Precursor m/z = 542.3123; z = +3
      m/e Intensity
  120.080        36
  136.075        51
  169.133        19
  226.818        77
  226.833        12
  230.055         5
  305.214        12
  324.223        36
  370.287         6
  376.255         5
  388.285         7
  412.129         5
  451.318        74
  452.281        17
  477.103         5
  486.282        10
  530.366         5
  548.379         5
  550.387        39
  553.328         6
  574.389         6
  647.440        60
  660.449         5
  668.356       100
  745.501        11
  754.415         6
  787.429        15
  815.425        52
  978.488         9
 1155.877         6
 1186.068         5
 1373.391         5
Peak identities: y1 +K[TMTpro] at 451.318, y2 +V at 550.387, y3 +P at 647.440, y3(2+) at 324.223, b1 +[TMTpro]-F at 452.281, b2 +T at 553.328, b3 +D at 668.356, b4 +F at 815.425, b5 +Y at 978.488, a4 at 787.429, F immonium at 120.080, Y immonium at 136.075, tag ion at 305.214
Matches:
- [TMTpro]-FTDFYPVK[TMTpro] (confidence 0.99)
Modifications: a TMTpro tag on the N-terminus and a TMTpro tag on K8; Monoisotopic mass: 1623.9158 Da; Precursor error: -0.4 ppm; Protein: Uncharacterized protein (Bd1177, Q6MNR1); Residues: 175-182; Residues the ladder does not order: none

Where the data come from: Source species: Bdellovibrio bacteriovorus HD100. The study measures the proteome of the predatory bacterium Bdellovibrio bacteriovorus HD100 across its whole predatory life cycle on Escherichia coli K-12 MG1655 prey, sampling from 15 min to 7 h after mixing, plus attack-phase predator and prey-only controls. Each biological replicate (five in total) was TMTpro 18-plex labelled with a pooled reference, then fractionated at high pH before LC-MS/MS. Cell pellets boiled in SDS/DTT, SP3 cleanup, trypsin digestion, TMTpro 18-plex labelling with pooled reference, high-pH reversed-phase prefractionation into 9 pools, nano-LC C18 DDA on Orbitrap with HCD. Experimental condition: strain: HD100 and K-12 MG1655; material: cell pellet; genotype: wild type; medium: Ca/HEPES buffer. Enzyme used for proteolysis: trypsin. These spectra were measured on Orbitrap Fusion Lumos.